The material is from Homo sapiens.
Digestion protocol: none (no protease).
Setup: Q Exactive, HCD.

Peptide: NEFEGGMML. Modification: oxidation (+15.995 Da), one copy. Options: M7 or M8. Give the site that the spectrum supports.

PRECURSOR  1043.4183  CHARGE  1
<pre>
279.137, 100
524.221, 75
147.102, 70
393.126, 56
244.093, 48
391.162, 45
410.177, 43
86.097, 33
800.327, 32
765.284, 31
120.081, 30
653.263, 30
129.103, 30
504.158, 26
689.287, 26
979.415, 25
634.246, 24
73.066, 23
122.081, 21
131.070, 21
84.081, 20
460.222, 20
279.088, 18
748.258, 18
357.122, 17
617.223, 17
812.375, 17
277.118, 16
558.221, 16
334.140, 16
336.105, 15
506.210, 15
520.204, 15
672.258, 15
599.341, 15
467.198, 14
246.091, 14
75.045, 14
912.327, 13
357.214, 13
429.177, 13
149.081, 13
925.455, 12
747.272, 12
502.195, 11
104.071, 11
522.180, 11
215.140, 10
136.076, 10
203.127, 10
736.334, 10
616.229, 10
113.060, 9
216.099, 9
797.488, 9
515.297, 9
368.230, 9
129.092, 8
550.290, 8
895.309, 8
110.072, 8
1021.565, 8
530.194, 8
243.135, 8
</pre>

Site: M8. Peptide: NEFEGGMM[Oxidation]L. y_2 at 279.137 and b_7 at 765.284 will fit M8 but will not fit M7.

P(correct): 0.99
Assignments: imm(L/I) (86.10) | imm(F) (120.08) | y_2-64 (215.14) | a_2 (216.10) | b_2 (244.09) | internal GGM (246.09) | internal EF (277.12) | y_2 (279.14) | internal FEG (334.14) | internal GMM[Oxidation] (336.11) | b_3 (391.16) | internal GGMM[Oxidation] (393.13) | y_3 (410.18) | y_5-64 (460.22) | y_4 (467.20) | b_4-18 (502.20) | b_4 (520.20) | y_5 (524.22) | b_6-17 (617.22) | b_6 (634.25) | y_6 (653.26) | y_7-64 (736.33) | b_7-18 (747.27) | b_7-17 (748.26) | b_7 (765.28) | y_7 (800.33) | b_8 (912.33) | precursor-64 (979.42)